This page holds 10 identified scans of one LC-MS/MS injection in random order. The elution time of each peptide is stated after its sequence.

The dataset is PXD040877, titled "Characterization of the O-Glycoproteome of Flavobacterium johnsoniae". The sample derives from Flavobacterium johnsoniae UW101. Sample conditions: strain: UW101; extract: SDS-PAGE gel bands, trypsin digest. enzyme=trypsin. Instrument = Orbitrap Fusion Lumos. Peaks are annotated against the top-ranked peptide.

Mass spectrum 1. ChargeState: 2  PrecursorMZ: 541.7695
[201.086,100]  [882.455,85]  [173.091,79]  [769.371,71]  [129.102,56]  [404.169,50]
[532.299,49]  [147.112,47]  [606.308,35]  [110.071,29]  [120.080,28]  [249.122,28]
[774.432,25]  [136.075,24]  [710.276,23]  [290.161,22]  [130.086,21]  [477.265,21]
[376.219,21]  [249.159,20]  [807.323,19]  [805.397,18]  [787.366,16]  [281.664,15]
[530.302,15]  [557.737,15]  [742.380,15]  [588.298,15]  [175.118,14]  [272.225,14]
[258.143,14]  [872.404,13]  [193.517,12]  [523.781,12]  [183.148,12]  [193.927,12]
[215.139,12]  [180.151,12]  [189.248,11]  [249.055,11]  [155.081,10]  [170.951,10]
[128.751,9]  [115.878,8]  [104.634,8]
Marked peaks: y1 at 147.112 | y3 at 376.219 | y4 at 477.265 | y5 at 606.308 | y6 at 769.371 | y7 at 882.455 | b2 at 201.086 | y1-H2O at 129.102 | y1-NH3 at 130.086 | y2-NH3 at 258.143 | y5-H2O at 588.298 | a2 at 173.091 | immonium Y at 136.075
Peptide call: AELYETTQK
Confidence: 99%
Elution time: 24.0 minutes

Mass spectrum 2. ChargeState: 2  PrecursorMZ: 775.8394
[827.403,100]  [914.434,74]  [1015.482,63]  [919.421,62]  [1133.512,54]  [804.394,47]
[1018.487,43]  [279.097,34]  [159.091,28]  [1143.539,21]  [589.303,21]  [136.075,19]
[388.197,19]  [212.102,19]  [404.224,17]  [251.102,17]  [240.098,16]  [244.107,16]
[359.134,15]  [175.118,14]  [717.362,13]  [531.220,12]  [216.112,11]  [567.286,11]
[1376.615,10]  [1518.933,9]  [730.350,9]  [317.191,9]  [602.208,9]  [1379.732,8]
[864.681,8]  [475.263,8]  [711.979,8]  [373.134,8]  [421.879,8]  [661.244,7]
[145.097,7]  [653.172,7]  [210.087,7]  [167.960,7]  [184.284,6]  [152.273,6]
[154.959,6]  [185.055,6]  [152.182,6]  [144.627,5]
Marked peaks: y1 at 175.118 | y4 at 404.224 | y5 at 567.286 | y6 at 730.350 | y7 at 827.403 | y8 at 914.434 | y9 at 1015.482 | y10 at 1143.539 | b2 at 279.097 | a2 at 251.102 | int. DEQ at 373.134 | immonium Y at 136.075
Peptide call: YDEQTSPYYAASR
Confidence: 99%
Likely co-fragmented peptide: ATGWDVDSQNGTAAR (2+, m/z 774.85): y3 at 317.191 | y5 at 475.263 | b5 at 531.220 | y6 at 589.303 | y7 at 717.362 | y8 at 804.394 | y9 at 919.421 | y10 at 1018.487 | y11 at 1133.512 | y13 at 1376.615
Elution time: 28.3 minutes

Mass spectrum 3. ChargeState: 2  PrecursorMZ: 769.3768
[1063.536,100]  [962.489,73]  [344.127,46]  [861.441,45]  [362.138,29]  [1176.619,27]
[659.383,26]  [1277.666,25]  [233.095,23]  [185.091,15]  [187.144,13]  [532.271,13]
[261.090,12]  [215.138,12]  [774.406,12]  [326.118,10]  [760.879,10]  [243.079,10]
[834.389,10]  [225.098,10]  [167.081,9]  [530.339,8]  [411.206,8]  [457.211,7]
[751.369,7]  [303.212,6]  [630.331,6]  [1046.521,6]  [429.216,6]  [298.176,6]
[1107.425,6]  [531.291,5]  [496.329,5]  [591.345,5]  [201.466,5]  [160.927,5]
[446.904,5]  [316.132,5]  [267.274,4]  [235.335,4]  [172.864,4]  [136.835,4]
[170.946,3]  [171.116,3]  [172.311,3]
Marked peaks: y2 at 303.212 | y4 at 530.339 | y5 at 659.383 | y6 at 774.406 | y7 at 861.441 | y8 at 962.489 | y9 at 1063.536 | y9++ at 532.271 | y10 at 1176.619 | y11 at 1277.666 | b2 at 261.090 | b3 at 362.138 | y11-H2O++ at 630.331 | b2-H2O at 243.079 | b3-H2O at 344.127 | b4-H2O at 457.211 | a2 at 233.095 | int. TL-CO at 187.144 | int. TL at 215.138
Peptide call: EMTLTTSDEQVRK
Confidence: 99%
Elution time: 25.5 minutes

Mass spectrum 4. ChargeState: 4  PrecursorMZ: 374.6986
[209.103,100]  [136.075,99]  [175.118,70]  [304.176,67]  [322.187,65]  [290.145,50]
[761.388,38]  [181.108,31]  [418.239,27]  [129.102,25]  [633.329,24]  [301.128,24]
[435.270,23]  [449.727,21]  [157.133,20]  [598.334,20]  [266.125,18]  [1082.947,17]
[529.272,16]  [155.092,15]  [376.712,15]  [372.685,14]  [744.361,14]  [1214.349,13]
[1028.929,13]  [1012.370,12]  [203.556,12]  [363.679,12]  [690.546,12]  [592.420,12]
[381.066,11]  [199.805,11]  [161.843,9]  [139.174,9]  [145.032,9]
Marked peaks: y1 at 175.118 | y2 at 290.145 | y3 at 418.239 | y5 at 633.329 | y6 at 761.388 | y7++ at 449.727 | b2 at 209.103 | b3 at 322.187 | b4 at 435.270 | b5 at 598.334 | y4-NH3 at 529.272 | y6-NH3 at 744.361 | y6-NH3++ at 372.685 | b3-H2O at 304.176 | a2 at 181.108 | int. HQ at 266.125 | int. YH at 301.128 | immonium Y at 136.075
Peptide call: HAILYHQSQKDR
Confidence: 99%
Elution time: 19.1 minutes

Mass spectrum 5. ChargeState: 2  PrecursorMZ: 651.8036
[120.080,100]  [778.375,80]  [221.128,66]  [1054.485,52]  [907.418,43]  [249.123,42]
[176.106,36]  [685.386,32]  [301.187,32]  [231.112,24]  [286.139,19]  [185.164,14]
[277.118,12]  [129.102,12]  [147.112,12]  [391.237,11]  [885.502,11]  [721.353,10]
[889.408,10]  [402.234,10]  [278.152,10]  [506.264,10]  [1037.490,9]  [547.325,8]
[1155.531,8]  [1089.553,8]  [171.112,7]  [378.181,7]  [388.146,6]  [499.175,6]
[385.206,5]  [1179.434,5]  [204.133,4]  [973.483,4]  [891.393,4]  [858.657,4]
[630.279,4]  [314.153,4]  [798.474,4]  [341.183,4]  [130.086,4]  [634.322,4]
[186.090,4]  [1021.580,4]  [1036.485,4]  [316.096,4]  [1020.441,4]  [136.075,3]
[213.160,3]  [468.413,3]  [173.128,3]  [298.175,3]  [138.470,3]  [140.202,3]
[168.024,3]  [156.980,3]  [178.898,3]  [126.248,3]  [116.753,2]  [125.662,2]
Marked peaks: y1 at 147.112 | y2 at 278.152 | y3 at 391.237 | y4 at 506.264 | y5 at 634.322 | y6 at 721.353 | y7 at 778.375 | y8 at 907.418 | y9 at 1054.485 | y10 at 1155.531 | b2 at 249.123 | y1-H2O at 129.102 | y1-NH3 at 130.086 | y8-H2O at 889.408 | b2-H2O at 231.112 | b3-H2O at 378.181 | a2 at 221.128 | int. FE at 277.118 | int. GSQD at 388.146 | immonium F at 120.080
Peptide call: FTFEGSQDLMK
Confidence: 99%
Likely co-fragmented peptide: LGDMSLPSVTPGK (2+, m/z 651.34): b2 at 171.112 | y2 at 204.133 | b3 at 286.139 | y3 at 301.187 | y4 at 402.234 | y7 at 685.386 | y8 at 798.474 | y9 at 885.502
Elution time: 38.7 minutes

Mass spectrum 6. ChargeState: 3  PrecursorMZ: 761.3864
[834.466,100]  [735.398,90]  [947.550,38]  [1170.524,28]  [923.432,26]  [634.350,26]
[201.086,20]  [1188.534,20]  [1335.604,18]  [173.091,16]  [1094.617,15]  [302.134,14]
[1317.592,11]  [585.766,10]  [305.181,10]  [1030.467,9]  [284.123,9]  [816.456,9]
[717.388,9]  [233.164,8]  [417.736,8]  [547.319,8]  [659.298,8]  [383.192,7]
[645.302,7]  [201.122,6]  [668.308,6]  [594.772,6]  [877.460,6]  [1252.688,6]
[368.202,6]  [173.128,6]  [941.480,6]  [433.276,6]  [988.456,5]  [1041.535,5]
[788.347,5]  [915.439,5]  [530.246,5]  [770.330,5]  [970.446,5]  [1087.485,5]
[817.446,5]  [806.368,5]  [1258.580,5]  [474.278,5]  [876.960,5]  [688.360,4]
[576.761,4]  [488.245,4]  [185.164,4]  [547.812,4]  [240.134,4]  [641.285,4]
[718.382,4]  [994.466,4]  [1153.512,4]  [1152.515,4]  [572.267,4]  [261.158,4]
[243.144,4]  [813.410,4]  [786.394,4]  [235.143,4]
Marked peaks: y3 at 305.181 | y4 at 433.276 | y5 at 547.319 | y6 at 634.350 | y7 at 735.398 | y7++ at 368.202 | y8 at 834.466 | y8++ at 417.736 | y9 at 947.550 | y9++ at 474.278 | y10 at 1094.617 | y10++ at 547.812 | y12 at 1252.688 | y16++ at 876.960 | y17++ at 941.480 | y19++ at 1041.535 | b2 at 201.086 | b3 at 302.134 | b5 at 530.246 | b7 at 786.394 | b8 at 915.439 | b9 at 1030.467 | b10 at 1087.485 | b11 at 1188.534 | b11++ at 594.772 | b12 at 1335.604 | b12++ at 668.308 | y7-H2O at 717.388 | y8-H2O at 816.456 | y8-NH3 at 817.446 | b3-H2O at 284.123 | b4-H2O at 383.192 | b11-H2O at 1170.524 | b11-H2O++ at 585.766 | b12-H2O at 1317.592 | b12-H2O++ at 659.298 | a2 at 173.091 | int. TV-CO at 173.128 | int. TV at 201.122 | int. FI-CO at 233.164 | int. NK at 243.144 | int. FI at 261.158 | y16++ 13C at 877.460
Peptide call: AETVEKQEDGTFIVTSNKGTK
Confidence: 99%
Elution time: 25.5 minutes

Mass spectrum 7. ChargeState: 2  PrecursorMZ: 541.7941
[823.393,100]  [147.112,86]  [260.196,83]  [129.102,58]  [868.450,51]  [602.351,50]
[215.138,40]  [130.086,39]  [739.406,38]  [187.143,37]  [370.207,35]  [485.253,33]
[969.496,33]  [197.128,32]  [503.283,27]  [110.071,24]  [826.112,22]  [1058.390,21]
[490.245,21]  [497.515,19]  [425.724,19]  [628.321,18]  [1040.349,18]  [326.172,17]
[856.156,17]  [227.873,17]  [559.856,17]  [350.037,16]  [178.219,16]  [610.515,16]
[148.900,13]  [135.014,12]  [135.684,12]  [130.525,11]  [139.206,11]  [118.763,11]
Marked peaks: y1 at 147.112 | y2 at 260.196 | y4 at 503.283 | y5 at 602.351 | y6 at 739.406 | y6++ at 370.207 | y7 at 868.450 | y8 at 969.496 | y8++ at 485.253 | b2 at 215.138 | b7 at 823.393 | y1-H2O at 129.102 | y1-NH3 at 130.086 | y7-H2O++ at 425.724 | b2-H2O at 197.128 | b3-H2O at 326.172 | a2 at 187.143 | immonium H at 110.071
Peptide call: LTEHVNEIK
Confidence: 99%
Elution time: 22.8 minutes

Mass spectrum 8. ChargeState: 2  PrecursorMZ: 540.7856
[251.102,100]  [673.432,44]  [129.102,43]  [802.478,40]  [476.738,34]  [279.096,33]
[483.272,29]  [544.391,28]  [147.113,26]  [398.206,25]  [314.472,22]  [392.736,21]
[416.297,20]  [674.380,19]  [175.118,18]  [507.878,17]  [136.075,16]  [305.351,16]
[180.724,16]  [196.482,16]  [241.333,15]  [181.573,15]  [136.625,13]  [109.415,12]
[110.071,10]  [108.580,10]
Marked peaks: y1 at 147.113 | y3 at 416.297 | y4 at 544.391 | y5 at 673.432 | y6 at 802.478 | y7++ at 483.272 | b2 at 279.096 | y1-H2O at 129.102 | y6-H2O++ at 392.736 | a2 at 251.102 | immonium Y at 136.075
Peptide call: DYEEKIRK
Confidence: 99%
Elution time: 19.9 minutes

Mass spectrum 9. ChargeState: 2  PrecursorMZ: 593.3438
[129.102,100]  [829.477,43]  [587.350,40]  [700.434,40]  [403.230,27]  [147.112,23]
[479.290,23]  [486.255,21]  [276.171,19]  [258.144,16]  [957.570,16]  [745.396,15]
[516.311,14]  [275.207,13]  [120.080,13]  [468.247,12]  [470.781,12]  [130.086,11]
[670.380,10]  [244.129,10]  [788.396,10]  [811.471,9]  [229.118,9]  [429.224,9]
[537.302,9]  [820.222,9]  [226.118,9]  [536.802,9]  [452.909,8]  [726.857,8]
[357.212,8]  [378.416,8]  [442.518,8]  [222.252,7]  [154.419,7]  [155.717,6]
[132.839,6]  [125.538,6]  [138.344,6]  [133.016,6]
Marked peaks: y1 at 147.112 | y4 at 403.230 | y5 at 516.311 | y6 at 587.350 | y7 at 700.434 | y8 at 829.477 | y9 at 957.570 | y9++ at 479.290 | y10++ at 536.802 | b2 at 229.118 | b3 at 357.212 | b4 at 486.255 | b6 at 670.380 | y1-H2O at 129.102 | y1-NH3 at 130.086 | y2-NH3 at 258.144 | y8-H2O at 811.471 | y9-NH3++ at 470.781 | b4-H2O at 468.247 | int. DK at 244.129 | y10++ 13C at 537.302
Peptide call: IDKEIALGAQK
Confidence: 99%
Elution time: 25.2 minutes

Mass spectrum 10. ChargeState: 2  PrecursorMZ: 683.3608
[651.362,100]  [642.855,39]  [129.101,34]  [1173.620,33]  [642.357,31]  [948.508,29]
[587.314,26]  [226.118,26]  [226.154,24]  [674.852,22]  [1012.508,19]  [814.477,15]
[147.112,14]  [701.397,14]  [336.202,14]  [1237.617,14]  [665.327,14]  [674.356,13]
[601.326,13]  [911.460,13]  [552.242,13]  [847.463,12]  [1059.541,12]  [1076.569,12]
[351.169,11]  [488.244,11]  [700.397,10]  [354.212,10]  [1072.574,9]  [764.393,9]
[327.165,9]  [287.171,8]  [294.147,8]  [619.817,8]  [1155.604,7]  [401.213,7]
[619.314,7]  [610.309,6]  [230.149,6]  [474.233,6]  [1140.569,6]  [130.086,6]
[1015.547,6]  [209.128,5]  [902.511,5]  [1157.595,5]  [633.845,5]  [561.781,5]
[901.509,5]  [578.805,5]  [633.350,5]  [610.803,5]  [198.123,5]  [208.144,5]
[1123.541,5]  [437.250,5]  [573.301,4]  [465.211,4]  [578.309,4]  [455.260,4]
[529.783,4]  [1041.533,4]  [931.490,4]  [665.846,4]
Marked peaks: y1 at 147.112 | y2 at 294.147 | y3 at 351.169 | y4 at 465.211 | y5 at 552.242 | y6 at 665.327 | y7 at 764.393 | y8 at 911.460 | y9 at 1012.508 | y10 at 1140.569 | y11 at 1237.617 | y11++ at 619.314 | b2 at 226.154 | b3 at 354.212 | b4 at 455.260 | b6 at 701.397 | b7 at 814.477 | b8 at 901.509 | b9 at 1015.547 | b10 at 1072.574 | b11++ at 610.309 | y1-H2O at 129.101 | y1-NH3 at 130.086 | y2-CH4SO at 230.149 | y3-CH4SO at 287.171 | y4-CH4SO at 401.213 | y5-CH4SO at 488.244 | y6-CH4SO at 601.326 | y7-CH4SO at 700.397 | y8-CH4SO at 847.463 | y9-CH4SO at 948.508 | y10-CH4SO at 1076.569 | y10-NH3 at 1123.541 | y10-H2O++ at 561.781 | y11-CH4SO at 1173.620 | y11-CH4SO++ at 587.314 | y11-NH3++ at 610.803 | b2-H2O at 208.144 | b2-NH3 at 209.128 | b3-H2O at 336.202 | b4-H2O at 437.250 | b11-CH4SO at 1155.604 | parent-CH4SO++ at 651.362 | parent-H2O++ at 674.356 | parent-NH3++ at 674.852 | int. PQT at 327.165 | int. PQTF at 474.233 | int. PQTFV at 573.301 | y11++ 13C at 619.817 | b8 13C at 902.511
Peptide call: KPQTFVLSNGM[+15.9949]K
Confidence: 99%
Elution time: 24.8 minutes